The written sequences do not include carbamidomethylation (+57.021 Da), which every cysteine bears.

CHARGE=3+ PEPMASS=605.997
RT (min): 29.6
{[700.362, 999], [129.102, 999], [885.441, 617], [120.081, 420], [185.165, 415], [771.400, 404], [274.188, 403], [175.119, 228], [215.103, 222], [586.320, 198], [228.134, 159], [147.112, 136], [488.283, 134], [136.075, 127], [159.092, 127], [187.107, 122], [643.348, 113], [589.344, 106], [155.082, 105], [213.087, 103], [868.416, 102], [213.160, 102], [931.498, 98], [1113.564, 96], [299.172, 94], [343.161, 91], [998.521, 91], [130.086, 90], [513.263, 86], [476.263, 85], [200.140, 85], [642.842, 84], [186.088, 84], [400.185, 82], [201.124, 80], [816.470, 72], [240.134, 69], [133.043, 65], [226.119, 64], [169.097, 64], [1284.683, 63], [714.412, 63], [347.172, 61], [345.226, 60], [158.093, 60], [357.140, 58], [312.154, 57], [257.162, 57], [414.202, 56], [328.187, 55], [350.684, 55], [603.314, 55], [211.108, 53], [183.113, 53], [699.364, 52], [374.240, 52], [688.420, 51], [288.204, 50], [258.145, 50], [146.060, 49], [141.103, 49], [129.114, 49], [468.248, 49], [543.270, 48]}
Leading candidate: AKELWEKN(+0.98)GAVIMAVR
Chance of being right: 95%
Modified residues: deamidation on N8
Chemical formula: C81H134N22O23S
Backbone bonds with an ion: 9 of 15
Protein: Peroxiredoxin-like 2A (PRXL2A, Q9BRX8)
Precursor neutral mass: 1814.969 Da
Fragment matches:
{[700.362, 999] [unassigned], [129.102, 999] [unassigned], [885.441, 617] [unassigned], [120.081, 420] [unassigned], [185.165, 415] [unassigned], [771.400, 404] [unassigned], [274.188, 403] [y2], [175.119, 228] [y1], [215.103, 222] [unassigned], [586.320, 198] [y11-NH3^2+], [228.134, 159] [unassigned], [147.112, 136] [unassigned], [488.283, 134] [unassigned], [136.075, 127] [unassigned], [159.092, 127] [Imm-W], [187.107, 122] [unassigned], [643.348, 113] [unassigned], [589.344, 106] [y5], [155.082, 105] [unassigned], [213.087, 103] [unassigned], [868.416, 102] [unassigned], [213.160, 102] [unassigned], [931.498, 98] [y9], [1113.564, 96] [unassigned], [299.172, 94] [unassigned], [343.161, 91] [unassigned], [998.521, 91] [unassigned], [130.086, 90] [unassigned], [513.263, 86] [unassigned], [476.263, 85] [y4], [200.140, 85] [b2], [642.842, 84] [unassigned], [186.088, 84] [unassigned], [400.185, 82] [unassigned], [201.124, 80] [unassigned], [816.470, 72] [y8], [240.134, 69] [unassigned], [133.043, 65] [unassigned], [226.119, 64] [unassigned], [169.097, 64] [unassigned], [1284.683, 63] [unassigned], [714.412, 63] [unassigned], [347.172, 61] [unassigned], [345.226, 60] [y3], [158.093, 60] [y1-NH3], [357.140, 58] [unassigned], [312.154, 57] [b3-NH3], [257.162, 57] [y2-NH3], [414.202, 56] [unassigned], [328.187, 55] [unassigned], [350.684, 55] [unassigned], [603.314, 55] [unassigned], [211.108, 53] [unassigned], [183.113, 53] [b2-NH3], [699.364, 52] [unassigned], [374.240, 52] [unassigned], [688.420, 51] [y6], [288.204, 50] [unassigned], [258.145, 50] [unassigned], [146.060, 49] [unassigned], [141.103, 49] [unassigned], [129.114, 49] [Imm-R], [468.248, 49] [unassigned], [543.270, 48] [unassigned]}

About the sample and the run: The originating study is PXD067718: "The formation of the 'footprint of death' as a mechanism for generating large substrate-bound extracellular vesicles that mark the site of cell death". The sample was taken from Homo sapiens. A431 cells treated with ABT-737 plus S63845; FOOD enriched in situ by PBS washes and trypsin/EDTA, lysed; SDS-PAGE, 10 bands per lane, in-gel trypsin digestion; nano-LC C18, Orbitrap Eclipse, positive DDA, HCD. Sample conditions: strain: A431; treatment: BH3-mimetic cocktail (ABT-737 plus S63845); dose: 2.5 µM ABT-737, 0.5 µM S63845. Digest: trypsin. These are HCD spectra acquired on Orbitrap Eclipse.